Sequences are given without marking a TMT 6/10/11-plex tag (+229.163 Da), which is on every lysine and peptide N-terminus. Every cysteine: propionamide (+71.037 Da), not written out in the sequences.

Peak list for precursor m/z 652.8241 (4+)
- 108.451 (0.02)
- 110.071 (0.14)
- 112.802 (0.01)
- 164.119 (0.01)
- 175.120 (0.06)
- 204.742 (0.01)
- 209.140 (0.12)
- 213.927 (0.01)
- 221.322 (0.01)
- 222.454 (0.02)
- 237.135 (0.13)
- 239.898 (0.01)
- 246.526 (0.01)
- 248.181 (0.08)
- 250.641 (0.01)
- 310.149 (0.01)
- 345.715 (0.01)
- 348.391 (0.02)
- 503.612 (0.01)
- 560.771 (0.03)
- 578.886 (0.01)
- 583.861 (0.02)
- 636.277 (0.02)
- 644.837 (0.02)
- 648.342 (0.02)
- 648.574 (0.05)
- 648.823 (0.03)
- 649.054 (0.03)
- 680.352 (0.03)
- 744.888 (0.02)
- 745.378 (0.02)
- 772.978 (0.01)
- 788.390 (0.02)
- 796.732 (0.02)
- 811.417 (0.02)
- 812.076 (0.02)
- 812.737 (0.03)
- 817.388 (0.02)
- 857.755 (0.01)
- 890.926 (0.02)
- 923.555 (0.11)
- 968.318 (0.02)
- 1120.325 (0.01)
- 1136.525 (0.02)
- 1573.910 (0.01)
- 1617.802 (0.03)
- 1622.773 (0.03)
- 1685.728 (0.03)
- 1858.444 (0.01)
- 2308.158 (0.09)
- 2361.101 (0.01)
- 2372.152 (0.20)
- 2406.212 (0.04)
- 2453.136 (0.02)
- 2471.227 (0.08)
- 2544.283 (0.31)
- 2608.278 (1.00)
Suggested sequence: HVQSM[Oxidation]YEEAYSDYLKDR - highly likely
Calculated mass: 2607.2681 Da
Precursor mass error: -0.3 ppm
Explained intensity: 49%
Bonds covered: 7 of 16
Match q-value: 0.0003
Residues whose order the peaks leave open: H1-M5, Y10-D12, Y13-D16
Ion assignments: 110.071: imm(H); 175.120: y1; 560.771: b7^2+; 644.837: y8^2+; 648.574: precursor-NH3^4+; 648.823: precursor-NH3^4+ 13C; 680.352: y9^2+; 744.888: y10^2+; 890.926: y12^2+; 923.555: y5; 1617.802: y11; 1685.728: b12; 2608.278: precursor

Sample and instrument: This one is from Mus musculus. The study asks how loss of fatty acid 2-hydroxylase (FA2H), the cause of spastic paraplegia 35, changes the protein make-up of central nervous system myelin. Brain myelin from wild-type and FA2H knockout mice aged 6, 13 and 17 months was compared by TMT-labelled quantitative proteomics. The peptides result from digestion with trypsin. Spectrometer: LTQ Orbitrap Velos. The peak lists were processed by MaxQuant, which moves fragments of known charge to their 1+ m/z.